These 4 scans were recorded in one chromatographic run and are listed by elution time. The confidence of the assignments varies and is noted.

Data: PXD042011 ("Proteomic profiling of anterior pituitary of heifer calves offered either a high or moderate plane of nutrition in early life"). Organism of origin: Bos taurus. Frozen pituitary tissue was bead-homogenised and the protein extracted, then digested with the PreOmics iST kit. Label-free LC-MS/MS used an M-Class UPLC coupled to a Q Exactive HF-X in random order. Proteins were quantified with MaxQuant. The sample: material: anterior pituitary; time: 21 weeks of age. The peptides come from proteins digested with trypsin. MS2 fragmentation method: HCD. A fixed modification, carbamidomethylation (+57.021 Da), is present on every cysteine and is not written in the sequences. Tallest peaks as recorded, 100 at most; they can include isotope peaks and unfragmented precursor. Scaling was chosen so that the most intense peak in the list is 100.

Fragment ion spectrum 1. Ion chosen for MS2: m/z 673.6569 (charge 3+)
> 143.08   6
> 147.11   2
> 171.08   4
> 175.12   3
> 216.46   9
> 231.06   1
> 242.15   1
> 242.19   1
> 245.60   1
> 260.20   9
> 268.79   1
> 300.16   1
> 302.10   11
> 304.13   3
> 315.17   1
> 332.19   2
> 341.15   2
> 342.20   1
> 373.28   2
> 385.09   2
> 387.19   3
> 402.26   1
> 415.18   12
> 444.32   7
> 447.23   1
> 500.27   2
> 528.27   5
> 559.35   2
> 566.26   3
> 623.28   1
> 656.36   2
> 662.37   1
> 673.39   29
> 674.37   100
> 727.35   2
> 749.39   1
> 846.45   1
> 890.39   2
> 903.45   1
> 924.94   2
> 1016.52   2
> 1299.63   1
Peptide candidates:
1. GP(+15.99)P(+15.99)GPQGPP(+15.99)GP(+15.99)P(+15.99)GPSFKPDR, 0.65
2. GP(+15.99)P(+15.99)GPQGP(+15.99)P(+15.99)GPP(+15.99)GPSFKPDR, 0.10
3. other, 0.25
The peaks do not settle the modification site.
Annotated peaks for the leading candidate:
ion	m/z
a2	143.08
b2	171.08
y1	175.12
b4	341.15
y3	387.19
b6	566.26
b7	623.28
y5	662.37
y14++	727.35
y6	749.39
y7	846.45
b10	890.39
y8	903.45
y18++	924.94
y9	1016.52
y12	1299.63

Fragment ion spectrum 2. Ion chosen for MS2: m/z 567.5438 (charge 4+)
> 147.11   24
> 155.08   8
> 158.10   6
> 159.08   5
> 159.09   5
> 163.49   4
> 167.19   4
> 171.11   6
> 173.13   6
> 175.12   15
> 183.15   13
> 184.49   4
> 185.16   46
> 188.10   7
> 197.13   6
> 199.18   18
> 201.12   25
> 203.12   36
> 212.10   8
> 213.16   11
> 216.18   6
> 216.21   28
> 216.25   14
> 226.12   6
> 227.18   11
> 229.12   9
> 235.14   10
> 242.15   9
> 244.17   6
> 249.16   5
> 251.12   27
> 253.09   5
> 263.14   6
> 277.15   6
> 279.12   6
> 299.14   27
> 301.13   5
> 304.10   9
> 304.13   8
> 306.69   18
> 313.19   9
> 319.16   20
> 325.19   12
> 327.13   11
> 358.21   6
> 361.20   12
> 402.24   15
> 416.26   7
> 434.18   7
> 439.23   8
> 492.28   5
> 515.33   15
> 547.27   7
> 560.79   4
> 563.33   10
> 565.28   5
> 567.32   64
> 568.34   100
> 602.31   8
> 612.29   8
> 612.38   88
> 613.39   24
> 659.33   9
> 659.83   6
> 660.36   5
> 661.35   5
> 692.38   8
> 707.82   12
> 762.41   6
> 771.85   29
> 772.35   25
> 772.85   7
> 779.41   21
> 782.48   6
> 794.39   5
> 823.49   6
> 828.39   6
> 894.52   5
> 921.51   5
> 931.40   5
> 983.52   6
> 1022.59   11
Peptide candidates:
1. GWRPN(+0.98)SREDSVEAGLPLQVR, 0.85
2. other, 0.15
Annotated peaks:
ion	m/z
immonium W	159.09
y1	175.12
int AGL	242.15
y5++	306.69
y3	402.24
y4	515.33
b5	612.29
y5	612.38
y5 isotope	613.39
b12++	707.82
b14++	771.85
b14++ isotope	772.35
b14++ 2nd isotope	772.85
y7	782.48
b15++	828.39

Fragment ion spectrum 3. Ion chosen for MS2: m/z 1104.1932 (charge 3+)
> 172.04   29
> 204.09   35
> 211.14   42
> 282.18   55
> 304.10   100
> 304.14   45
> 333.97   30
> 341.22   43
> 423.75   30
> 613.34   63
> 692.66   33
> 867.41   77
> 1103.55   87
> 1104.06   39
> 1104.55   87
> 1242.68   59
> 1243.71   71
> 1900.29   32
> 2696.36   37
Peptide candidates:
1. IPALNENDPETWIVCNFSVDHSSAPLNNR isolated at M+1, 0.60
2. other, 0.40
Annotated peaks:
ion	m/z
b2	211.14
b3	282.18
y5	613.34
b8	867.41

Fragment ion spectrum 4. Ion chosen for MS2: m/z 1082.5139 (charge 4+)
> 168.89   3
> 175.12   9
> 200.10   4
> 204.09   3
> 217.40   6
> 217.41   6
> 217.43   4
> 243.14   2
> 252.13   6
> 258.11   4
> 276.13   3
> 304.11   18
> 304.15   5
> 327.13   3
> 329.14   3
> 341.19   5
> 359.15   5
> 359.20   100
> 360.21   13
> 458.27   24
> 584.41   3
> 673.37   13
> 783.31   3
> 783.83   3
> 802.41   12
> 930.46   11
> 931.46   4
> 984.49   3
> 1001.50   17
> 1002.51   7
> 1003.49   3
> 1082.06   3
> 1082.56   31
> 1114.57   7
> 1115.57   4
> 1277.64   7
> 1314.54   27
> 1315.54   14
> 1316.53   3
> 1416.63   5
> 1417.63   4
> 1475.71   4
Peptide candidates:
1. GMFGAHPGHSYGDPPGPPPAQLFQESELFYLAQESQVPSR isolated at M+1, 0.90
Annotated peaks:
ion	m/z
y1	175.12
int AQ	200.10
int EL	243.14
int PPG	252.13
int QE	258.11
int FQ	276.13
y3-H2O	341.19
y3	359.20
y3 isotope	360.21
y4	458.27
y6	673.37
y7	802.41
y8	930.46
y8 isotope	931.46
y9	1001.50
y9 isotope	1002.51
y10	1114.57
y11	1277.64
b13	1314.54
b13 isotope	1315.54
b13 2nd isotope	1316.53